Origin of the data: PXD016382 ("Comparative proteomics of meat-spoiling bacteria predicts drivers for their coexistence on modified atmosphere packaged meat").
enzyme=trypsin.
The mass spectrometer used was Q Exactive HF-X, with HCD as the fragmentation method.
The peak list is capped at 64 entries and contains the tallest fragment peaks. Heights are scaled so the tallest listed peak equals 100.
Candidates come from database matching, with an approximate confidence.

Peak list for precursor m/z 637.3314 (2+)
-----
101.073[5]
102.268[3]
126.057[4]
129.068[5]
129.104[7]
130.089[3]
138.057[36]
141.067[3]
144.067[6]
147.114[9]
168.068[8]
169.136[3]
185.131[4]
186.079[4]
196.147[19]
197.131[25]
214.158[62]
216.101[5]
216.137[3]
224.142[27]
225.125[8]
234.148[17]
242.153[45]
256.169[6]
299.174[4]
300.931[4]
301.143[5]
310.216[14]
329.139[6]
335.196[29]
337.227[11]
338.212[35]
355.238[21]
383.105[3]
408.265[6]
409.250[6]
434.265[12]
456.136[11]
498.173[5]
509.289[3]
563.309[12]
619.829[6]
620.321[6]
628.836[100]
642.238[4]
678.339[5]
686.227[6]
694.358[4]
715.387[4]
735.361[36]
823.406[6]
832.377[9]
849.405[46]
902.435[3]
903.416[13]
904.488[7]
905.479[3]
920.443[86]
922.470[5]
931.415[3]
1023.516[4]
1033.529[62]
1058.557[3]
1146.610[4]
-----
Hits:
1. SQETLDVTPQR, 60%
2. none of these, 40%
Observed mass: 1272.648 Da
Fragment matches: 216.101 is b2 | 715.387 is y6 | 1058.557 is y9